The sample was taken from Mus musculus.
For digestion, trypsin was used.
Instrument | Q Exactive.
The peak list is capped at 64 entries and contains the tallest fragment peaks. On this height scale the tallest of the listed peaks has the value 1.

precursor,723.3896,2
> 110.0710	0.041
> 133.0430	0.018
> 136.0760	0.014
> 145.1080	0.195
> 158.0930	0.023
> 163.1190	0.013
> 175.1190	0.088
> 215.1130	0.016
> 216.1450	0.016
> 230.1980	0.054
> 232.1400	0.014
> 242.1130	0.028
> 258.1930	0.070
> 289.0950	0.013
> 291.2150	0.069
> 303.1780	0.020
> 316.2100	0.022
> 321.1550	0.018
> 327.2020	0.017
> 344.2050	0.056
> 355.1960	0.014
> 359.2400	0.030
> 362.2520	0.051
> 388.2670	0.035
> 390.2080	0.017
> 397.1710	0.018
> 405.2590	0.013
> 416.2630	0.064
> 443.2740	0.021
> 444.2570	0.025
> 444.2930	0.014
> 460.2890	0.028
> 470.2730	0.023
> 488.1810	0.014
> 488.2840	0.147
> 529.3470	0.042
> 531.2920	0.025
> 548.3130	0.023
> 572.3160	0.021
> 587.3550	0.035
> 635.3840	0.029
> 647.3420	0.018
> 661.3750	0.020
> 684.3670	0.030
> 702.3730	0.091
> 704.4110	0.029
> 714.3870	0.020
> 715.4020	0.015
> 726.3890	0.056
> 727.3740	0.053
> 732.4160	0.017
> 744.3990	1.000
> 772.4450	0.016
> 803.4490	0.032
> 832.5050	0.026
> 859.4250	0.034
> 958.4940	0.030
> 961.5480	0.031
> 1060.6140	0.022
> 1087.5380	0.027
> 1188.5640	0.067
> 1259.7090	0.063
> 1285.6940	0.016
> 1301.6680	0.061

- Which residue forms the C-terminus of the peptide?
  Arginine, i.e. R.

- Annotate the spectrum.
  y1+	175.1190
y2+	232.1400
y3+	303.1780
y4+	390.2080
y7+	647.3420
y8+	744.3990
y9+	859.4250
y10+	958.4940
y11+	1087.5380
b1+	258.1930
b2+	359.2400
b3+	488.2840
b4+	587.3550
b5+	702.3730
y1-NH3+	158.0930
y2-NH3+	215.1130
y6-H2O+	572.3160
y8-H2O+	726.3890
y8-NH3+	727.3740
b3-H2O+	470.2730
b5-H2O+	684.3670
a1+	230.1980
a3+	460.2890
prec-H2O++	714.3870
int. PGS	242.1130
int. PGSL	355.1960
whole tag	145.1080

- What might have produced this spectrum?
  (itraq4)-ITEVDPGSLSAGR, probability 0.99

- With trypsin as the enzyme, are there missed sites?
  Count: 0.

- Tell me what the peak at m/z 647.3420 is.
  m/z 647.3420, ion y7+, the last 7 residues (GSLSAGR), charge 1+.

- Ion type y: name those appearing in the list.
  y1, y2, y3, y4, y7, y8, y9, y10 and y11.

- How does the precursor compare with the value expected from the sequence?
  The calculated m/z comes out at 723.3895, for an error of +0.2 ppm.